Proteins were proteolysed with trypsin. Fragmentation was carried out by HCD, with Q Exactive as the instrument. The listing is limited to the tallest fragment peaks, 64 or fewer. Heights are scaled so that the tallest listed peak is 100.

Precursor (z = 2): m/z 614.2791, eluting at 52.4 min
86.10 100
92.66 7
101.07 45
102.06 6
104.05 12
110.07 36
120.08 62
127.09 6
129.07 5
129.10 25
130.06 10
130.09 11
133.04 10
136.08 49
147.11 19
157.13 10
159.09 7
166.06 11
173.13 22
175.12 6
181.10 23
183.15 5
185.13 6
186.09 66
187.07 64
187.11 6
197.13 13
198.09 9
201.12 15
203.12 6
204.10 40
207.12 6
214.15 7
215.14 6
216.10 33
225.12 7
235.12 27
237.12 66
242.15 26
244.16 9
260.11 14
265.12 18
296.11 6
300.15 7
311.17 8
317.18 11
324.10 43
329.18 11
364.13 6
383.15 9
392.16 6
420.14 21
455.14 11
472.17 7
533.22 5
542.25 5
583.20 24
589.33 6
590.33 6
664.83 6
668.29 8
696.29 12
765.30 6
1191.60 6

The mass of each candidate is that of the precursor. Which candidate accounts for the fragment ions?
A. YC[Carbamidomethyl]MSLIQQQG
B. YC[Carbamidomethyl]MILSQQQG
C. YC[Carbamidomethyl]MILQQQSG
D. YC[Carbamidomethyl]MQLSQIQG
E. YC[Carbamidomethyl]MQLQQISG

Candidate D, YC[Carbamidomethyl]MQLSQIQG.

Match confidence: very high, 99%
Fragment matches: 204.10 is y2, 317.18 is y3, 324.10 is b2, 455.14 is b3, 583.20 is b4, 696.29 is b5, 186.09 is y2-H2O, 187.07 is y2-NH3, 300.15 is y3-NH3, 765.30 is b6-H2O, 296.11 is a2, 668.29 is a5, 311.17 is int QLS-H2O, 329.18 is int QLS, 420.14 is int C[Carbamidomethyl]MQ, 86.10 is L/I immonium, 101.07 is Q immonium, 104.05 is M immonium, 133.04 is C(cam) immonium, 136.08 is Y immonium